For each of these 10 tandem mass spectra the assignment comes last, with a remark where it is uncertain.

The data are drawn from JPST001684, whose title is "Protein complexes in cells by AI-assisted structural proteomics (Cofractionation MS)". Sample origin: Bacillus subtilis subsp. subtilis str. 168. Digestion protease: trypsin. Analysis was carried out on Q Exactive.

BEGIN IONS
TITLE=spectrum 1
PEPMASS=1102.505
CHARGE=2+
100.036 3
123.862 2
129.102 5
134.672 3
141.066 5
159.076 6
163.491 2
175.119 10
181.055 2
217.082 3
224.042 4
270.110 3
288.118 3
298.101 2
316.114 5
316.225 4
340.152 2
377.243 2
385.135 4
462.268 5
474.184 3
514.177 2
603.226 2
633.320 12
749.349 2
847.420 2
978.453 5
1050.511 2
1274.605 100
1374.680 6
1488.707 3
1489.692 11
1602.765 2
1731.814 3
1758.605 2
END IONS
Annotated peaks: 141.066 b2-H2O; 159.076 b2; 175.119 y1; 217.082 internal SE; 270.110 b3-H2O; 288.118 b3; 298.101 internal EN[Deamidated]A-H2O; 316.114 internal EN[Deamidated]A; 385.135 b4-H2O; 474.184 b5; 603.226 b6; 633.320 y5; 847.420 y7; 978.453 y8; 1274.605 y11; 1488.707 y13
Interpretation: ASEN[Deamidated]AEIDVPQAMVDTELDR - high
Calculated mass: 2202.9951 Da; Explained intensity: 72%; Protein match: Trigger factor (tig, P80698); Residues: 296-315; Order not shown by the fragments: A1-S2, N4-A5, D8-V9, P10-A12, V14-D15, T16-D19

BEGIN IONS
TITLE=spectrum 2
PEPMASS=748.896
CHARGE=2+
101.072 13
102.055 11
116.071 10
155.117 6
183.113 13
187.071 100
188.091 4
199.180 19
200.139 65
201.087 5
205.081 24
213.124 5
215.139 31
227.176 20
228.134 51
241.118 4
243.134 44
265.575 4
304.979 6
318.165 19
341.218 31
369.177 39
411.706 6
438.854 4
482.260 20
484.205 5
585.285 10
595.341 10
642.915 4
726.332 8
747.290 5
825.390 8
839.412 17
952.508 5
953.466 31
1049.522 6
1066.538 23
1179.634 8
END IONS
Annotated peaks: 101.072 Q immonium; 102.055 E immonium; 187.071 y2-H2O; 199.180 internal LL-CO; 200.139 a2; 205.081 y2; 213.124 internal PE[Methyl]-CO; 215.139 internal LE-CO; 227.176 internal LL; 228.134 b2; 241.118 internal PE[Methyl]; 243.134 internal LE; 318.165 y3; 341.218 b3; 369.177 internal PE[Methyl]Q; 482.260 internal PE[Methyl]QL; 484.205 internal DPE[Methyl]Q; 585.285 b5; 595.341 internal PE[Methyl]QLL; 825.390 b7; 953.466 b8; 1049.522 b9-NH3; 1066.538 b9; 1179.634 b10
Interpretation: NLLEDPE[Methyl]QLLLEG - moderate

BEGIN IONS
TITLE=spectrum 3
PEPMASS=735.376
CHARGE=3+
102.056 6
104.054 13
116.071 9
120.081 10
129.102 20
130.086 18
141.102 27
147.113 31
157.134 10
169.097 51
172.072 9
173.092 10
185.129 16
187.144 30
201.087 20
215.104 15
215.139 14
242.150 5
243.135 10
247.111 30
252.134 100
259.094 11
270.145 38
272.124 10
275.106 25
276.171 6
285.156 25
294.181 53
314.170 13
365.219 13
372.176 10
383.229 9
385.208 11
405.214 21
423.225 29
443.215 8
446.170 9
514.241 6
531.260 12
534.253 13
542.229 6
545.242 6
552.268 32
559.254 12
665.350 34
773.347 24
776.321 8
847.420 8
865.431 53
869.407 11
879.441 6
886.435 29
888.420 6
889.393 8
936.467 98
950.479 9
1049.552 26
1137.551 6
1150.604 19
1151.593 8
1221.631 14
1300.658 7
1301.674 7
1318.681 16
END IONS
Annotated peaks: 102.056 E immonium; 104.054 M immonium; 120.081 F immonium; 129.102 y1-H2O; 130.086 y1-NH3; 141.102 internal PA-CO; 147.113 y1; 157.134 internal LA-CO; 169.097 internal PA; 172.072 internal NG; 173.092 internal AT; 185.129 internal LA; 187.144 internal TL-CO; 201.087 internal AE; 215.104 internal VD; 215.139 internal TL; 243.135 internal LE; 247.111 a2; 252.134 internal PAT-H2O; 259.094 internal EE; 270.145 internal PAT; 272.124 internal AEA; 275.106 b2; 276.171 y2-H2O; 285.156 internal NGI; 294.181 y2; 314.170 internal LAE; 372.176 internal LEE; 383.229 internal LPAT; 385.208 internal GIVD; 405.214 y3-H2O; 423.225 y3; 443.215 internal EALE; 446.170 b4; 531.260 a5; 534.253 y4-H2O; 542.229 b5-NH3; 552.268 y4; 559.254 b5; 665.350 y5; 773.347 b7; 847.420 y7-H2O; 865.431 y7; 869.407 b8-NH3; 886.435 b8; 936.467 y8; 1049.552 y9; 1137.551 b11-H2O; 1150.604 y10; 1221.631 y11; 1301.674 y12-NH3; 1318.681 y12
Interpretation: ME[Methyl]NGIVDLPATLAEALEEFK - high
Calculated mass: 2203.1082 Da; Explained intensity: 93%; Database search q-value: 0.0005; Protein match: Glutamine synthetase (glnA, P12425); Residues: 381-400; Order not shown by the fragments: M1-E2, N3-G4, V6-D7, E14-A15

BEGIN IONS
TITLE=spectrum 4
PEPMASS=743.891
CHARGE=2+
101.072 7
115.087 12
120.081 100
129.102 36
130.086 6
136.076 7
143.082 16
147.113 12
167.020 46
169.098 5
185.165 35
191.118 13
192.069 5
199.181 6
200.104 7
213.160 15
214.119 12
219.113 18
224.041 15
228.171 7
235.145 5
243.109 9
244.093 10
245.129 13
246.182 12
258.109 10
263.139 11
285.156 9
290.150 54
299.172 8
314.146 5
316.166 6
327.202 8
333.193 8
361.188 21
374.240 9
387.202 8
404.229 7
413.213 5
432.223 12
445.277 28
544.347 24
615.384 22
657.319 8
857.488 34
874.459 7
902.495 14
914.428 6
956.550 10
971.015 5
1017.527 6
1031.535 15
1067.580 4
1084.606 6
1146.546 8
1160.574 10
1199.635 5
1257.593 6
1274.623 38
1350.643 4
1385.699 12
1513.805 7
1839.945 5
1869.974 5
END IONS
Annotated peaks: 185.165 a2; 213.160 b2; 327.202 b3; 544.347 y4; 902.495 y7; 1031.535 y8; 1160.574 y9; 1257.593 y10-NH3; 1274.623 y10
Interpretation: IVNEETNE[Methyl]E[Methyl]LIR - very low

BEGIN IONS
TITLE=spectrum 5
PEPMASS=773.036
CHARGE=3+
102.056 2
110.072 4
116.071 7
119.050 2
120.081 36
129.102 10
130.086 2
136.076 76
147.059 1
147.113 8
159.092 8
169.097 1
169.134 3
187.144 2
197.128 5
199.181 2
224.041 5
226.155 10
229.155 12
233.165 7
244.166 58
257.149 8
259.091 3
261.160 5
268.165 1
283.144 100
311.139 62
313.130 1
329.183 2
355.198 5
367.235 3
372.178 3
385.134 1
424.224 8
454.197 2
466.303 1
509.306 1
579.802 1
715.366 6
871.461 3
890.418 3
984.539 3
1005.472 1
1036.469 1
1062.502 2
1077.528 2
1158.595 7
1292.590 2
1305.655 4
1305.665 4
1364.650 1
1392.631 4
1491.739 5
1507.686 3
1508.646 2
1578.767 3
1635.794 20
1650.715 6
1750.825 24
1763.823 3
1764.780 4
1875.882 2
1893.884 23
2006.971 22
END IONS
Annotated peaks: 102.056 E immonium; 120.081 F immonium; 129.102 y1-H2O; 130.086 y1-NH3; 136.076 Y immonium; 147.113 y1; 159.092 W immonium; 226.155 y2-H2O; 229.155 internal LE[+14.0157]-CO; 233.165 internal FL-CO; 244.166 y2; 257.149 internal LE[+14.0157]; 259.091 internal E[+14.0157]D; 261.160 internal FL; 283.144 a2; 311.139 b2; 355.198 y3-H2O; 372.178 internal LE[+14.0157]D; 424.224 b3; 579.802 y10^2+; 715.366 y7; 871.461 y8; 984.539 y9; 1077.528 y18^2+; 1158.595 y10; 1305.665 y11; 1491.739 y12; 1578.767 y13; 1635.794 y14; 1750.825 y15; 1875.882 y16-H2O; 1893.884 y16; 2006.971 y17
Interpretation: YFLE[+14.0157]DGSWFC[+71.0371]LRPSGTEPK - low

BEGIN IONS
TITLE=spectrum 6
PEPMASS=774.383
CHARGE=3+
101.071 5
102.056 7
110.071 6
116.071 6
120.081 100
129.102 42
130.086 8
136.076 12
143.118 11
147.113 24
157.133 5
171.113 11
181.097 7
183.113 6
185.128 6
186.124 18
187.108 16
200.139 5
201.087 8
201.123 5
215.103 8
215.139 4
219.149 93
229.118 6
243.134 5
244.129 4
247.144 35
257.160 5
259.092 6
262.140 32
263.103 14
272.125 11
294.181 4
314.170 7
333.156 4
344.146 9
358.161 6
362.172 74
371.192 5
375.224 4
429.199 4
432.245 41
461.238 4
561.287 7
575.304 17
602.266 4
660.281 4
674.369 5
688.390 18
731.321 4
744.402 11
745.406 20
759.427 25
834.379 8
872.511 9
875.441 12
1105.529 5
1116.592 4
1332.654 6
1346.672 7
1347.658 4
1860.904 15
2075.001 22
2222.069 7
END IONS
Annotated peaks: 102.056 E immonium; 120.081 F immonium; 129.102 y1-H2O; 130.086 y1-NH3; 143.118 internal GI-CO; 147.113 y1; 157.133 internal IA-CO; 171.113 internal GI; 185.128 internal IA; 186.124 internal GK; 187.108 internal DV-CO; 201.087 internal EA; 201.123 internal VE-CO; 215.103 internal DV; 215.139 internal EI-CO; 219.149 a2; 229.118 internal VE; 243.134 internal EI; 244.129 y2-H2O; 247.144 b2; 257.160 internal AGK; 259.092 internal EE; 262.140 y2; 263.103 internal FD; 314.170 internal EIA; 344.146 internal DVE; 358.161 internal VEE; 362.172 b3; 375.224 y3; 429.199 internal VEEA; 432.245 y4; 461.238 b4; 575.304 y5; 688.390 y6; 759.427 y7; 872.511 y8; 1346.672 y12; 1860.904 y17; 2075.001 y19; 2222.069 y20
Interpretation: VFDVEEAGKTDEEIALE[Methyl]GIDK - high
Calculated mass: 2320.1322 Da; Explained intensity: 82%; Protein match: Probable NADH-dependent butanol dehydrogenase 1 (yugJ, O05239); Residues: 311-331; Order not shown by the fragments: E5-K9, T10-E13

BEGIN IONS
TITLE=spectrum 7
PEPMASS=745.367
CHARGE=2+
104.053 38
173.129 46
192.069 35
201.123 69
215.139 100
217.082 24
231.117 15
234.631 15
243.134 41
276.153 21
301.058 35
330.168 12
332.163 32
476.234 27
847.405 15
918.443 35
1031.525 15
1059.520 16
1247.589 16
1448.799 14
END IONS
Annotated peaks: 215.139 a2; 217.082 internal ES; 243.134 b2; 276.153 y2; 330.168 b3; 476.234 y4; 847.405 y7; 918.443 y8; 1031.525 y9; 1247.589 y11
Interpretation: IESEIAELEGE[Methyl]EK - moderate; IESEIAELEGEE[Methyl]K - very low
The fragments leave the site open.
Protein match: Ribosome-binding ATPase YchF (ychF, P37518); Residues: 243-255

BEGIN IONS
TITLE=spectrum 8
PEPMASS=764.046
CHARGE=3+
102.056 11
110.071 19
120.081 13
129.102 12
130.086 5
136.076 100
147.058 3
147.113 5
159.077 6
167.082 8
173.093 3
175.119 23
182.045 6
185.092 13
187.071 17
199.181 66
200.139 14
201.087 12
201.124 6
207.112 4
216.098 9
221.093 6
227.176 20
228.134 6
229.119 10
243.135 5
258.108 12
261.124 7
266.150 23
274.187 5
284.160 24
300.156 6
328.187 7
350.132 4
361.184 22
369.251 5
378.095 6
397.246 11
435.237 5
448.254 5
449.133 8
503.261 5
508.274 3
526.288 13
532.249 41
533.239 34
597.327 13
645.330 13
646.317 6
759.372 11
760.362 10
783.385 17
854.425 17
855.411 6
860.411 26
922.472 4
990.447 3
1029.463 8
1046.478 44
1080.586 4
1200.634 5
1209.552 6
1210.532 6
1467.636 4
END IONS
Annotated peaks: 102.056 E immonium; 136.076 Y immonium; 159.077 internal GE-CO; 167.082 internal PS-H2O; 173.093 internal EA-CO; 175.119 y1; 185.092 internal PS; 187.071 internal GE; 199.181 a2; 200.139 internal NI-CO; 201.087 internal EA; 216.098 internal TN; 221.093 internal YG; 227.176 b2; 228.134 internal NI; 243.135 internal LE; 258.108 internal EAG; 266.150 internal PSV-H2O; 284.160 internal PSV; 350.132 internal YGE; 361.184 y3; 397.246 internal IPSV; 526.288 internal PSVLE; 532.249 y5; 597.327 internal PSVLEA; 645.330 y6; 759.372 y7; 860.411 y8; 1029.463 y10-NH3; 1046.478 y10; 1080.586 b11; 1209.552 y11
Interpretation: LIPSVLEAGEAYGETNIGNGER via the M+1 peak - very low

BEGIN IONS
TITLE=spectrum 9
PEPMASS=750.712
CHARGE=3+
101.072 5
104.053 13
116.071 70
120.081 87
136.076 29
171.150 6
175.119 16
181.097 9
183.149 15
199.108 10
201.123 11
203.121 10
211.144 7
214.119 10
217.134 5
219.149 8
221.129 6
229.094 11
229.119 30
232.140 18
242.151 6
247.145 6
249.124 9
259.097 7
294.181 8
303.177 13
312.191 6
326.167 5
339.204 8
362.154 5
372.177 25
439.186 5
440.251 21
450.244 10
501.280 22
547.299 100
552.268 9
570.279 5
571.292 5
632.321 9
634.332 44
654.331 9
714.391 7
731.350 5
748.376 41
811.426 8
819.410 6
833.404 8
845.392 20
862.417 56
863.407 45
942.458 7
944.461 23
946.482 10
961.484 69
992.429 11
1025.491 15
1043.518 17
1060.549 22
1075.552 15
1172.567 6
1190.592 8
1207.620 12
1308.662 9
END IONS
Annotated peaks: 101.072 Q immonium; 104.053 M immonium; 120.081 F immonium; 175.119 y1; 181.097 internal PT-H2O; 199.108 internal PT; 201.123 a2; 214.119 internal VN; 219.149 internal FV-CO; 221.129 internal TF-CO; 229.094 internal NN; 229.119 b2; 232.140 y2; 242.151 internal LQ; 247.145 internal FV; 249.124 internal TF; 294.181 internal PTL-H2O; 303.177 y3; 312.191 internal PTL; 372.177 b3; 440.251 internal PTLQ; 450.244 y4; 547.299 y5; 552.268 b5-H2O; 570.279 b5; 571.292 internal PTLQM; 634.332 y6; 731.350 y7-NH3; 748.376 y7; 811.426 b7; 845.392 y8-NH3; 862.417 y8; 942.458 b8; 944.461 y9-NH3; 961.484 y9; 1025.491 b9-H2O; 1043.518 b9; 1060.549 y10; 1172.567 b10-H2O; 1190.592 b10; 1207.620 y11; 1308.662 y12
Interpretation: IDE[Methyl]PTLQMTFVVNNSPFAGR - high
Calculated mass: 2249.1151 Da; Explained intensity: 72%; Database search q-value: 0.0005; Protein match: Large ribosomal subunit assembly factor BipA (bipA, O07631); Residues: 304-323; Order not shown by the fragments: I1-D2, P4-T5, L6-Q7

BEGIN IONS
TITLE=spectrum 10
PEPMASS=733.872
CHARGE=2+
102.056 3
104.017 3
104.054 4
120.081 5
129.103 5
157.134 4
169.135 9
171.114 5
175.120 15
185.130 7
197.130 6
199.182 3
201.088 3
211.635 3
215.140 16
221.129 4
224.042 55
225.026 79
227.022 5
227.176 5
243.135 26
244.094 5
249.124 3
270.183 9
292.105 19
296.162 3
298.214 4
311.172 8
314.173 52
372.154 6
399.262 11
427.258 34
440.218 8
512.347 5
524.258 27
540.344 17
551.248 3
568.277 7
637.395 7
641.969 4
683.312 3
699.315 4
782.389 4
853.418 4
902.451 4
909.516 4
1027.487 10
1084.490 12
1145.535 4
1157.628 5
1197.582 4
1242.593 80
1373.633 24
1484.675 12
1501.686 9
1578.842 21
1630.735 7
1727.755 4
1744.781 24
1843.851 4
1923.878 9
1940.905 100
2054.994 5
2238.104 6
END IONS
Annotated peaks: 102.056 E immonium; 171.114 b2; 175.120 y1; 270.183 b3; 568.277 y6-H2O; 683.312 y7; 782.389 y8; 853.418 y9; 1027.487 y10; 1084.490 y11; 1197.582 y12
Interpretation: VAVLGC[+71.0371]AVN[-17.0265]GPGEAR - very low